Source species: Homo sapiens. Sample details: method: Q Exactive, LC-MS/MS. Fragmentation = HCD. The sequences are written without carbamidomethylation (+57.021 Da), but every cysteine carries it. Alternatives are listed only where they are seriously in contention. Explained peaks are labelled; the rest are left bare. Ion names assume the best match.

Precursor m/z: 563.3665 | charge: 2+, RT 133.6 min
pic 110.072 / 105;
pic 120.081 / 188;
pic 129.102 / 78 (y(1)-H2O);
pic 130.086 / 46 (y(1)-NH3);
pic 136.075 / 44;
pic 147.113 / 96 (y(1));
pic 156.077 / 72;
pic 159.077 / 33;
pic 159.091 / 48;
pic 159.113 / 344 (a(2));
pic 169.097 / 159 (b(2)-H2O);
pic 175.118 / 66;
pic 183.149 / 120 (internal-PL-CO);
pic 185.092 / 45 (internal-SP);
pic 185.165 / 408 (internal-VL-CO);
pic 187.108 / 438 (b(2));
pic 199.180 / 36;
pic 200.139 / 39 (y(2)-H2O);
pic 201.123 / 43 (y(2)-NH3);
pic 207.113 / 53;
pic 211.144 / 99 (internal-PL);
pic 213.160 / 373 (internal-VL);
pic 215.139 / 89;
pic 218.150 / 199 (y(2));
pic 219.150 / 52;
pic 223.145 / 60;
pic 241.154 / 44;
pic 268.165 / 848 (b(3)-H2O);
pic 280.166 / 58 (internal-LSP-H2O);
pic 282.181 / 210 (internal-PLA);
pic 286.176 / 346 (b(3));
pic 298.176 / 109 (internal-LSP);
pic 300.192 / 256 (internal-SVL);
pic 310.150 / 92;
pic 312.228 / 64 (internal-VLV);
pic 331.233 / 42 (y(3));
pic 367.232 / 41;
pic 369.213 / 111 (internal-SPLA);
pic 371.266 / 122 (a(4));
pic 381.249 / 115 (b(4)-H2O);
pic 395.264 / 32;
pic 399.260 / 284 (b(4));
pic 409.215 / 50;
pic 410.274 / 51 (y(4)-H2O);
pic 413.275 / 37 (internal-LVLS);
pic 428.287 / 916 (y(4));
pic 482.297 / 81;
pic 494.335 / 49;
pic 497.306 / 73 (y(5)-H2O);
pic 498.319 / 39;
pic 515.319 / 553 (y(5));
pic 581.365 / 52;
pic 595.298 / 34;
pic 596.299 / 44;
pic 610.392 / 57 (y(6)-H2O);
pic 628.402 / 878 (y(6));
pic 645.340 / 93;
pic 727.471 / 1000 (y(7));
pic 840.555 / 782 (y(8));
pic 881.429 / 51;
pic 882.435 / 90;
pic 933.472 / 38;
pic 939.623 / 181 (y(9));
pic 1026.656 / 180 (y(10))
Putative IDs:
1. VSVLVLSPLAK (prob. 99%)
Molecular formula: C53H96N12O14
Monoisotopic mass: 1124.7169 Da
Mass error: +1.4 ppm
Intensity explained: 85%
Cleavages seen: 10 of 10